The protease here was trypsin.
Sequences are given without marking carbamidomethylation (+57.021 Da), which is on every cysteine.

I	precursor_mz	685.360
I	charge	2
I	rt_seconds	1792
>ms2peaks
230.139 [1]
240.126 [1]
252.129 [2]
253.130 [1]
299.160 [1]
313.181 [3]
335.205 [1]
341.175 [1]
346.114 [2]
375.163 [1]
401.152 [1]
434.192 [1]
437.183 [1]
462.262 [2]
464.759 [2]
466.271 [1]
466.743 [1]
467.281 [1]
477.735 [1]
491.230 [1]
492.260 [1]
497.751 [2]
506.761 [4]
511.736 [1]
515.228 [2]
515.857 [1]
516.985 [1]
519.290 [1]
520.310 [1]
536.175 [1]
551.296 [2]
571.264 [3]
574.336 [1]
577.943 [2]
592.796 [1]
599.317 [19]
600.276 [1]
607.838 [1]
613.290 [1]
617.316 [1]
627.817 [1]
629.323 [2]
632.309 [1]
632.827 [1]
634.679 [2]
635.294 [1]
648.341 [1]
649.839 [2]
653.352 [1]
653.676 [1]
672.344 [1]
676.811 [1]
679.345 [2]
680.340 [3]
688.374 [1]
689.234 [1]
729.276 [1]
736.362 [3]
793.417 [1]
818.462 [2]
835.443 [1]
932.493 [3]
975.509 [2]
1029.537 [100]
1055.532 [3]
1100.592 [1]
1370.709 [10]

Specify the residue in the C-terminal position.
That is glycine (G).

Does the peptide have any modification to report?
Nope.

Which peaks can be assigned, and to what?
679.345 -> y_7, 736.362 -> y_8 +G, 835.443 -> y_9 +V, 932.493 -> y_10 +P, 466.743 -> y_10 2+, 1029.537 -> y_11 +P, 1100.592 -> y_12 +A, 599.317 -> y_13 2+ +P, 649.839 -> y_14 2+ +T, 341.175 -> b_4, 506.761 -> y_11-NH3 2+, 252.129 -> b_3-H2O, 313.181 -> a_4, 519.290 -> internal-PAPPVG

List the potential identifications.
ATPAPPVGPALGQHG
How sure: confident

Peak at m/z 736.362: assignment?
The peak at m/z 736.362 is the ion y_8, which here means the last 8 residues (GPALGQHG), charge 1+.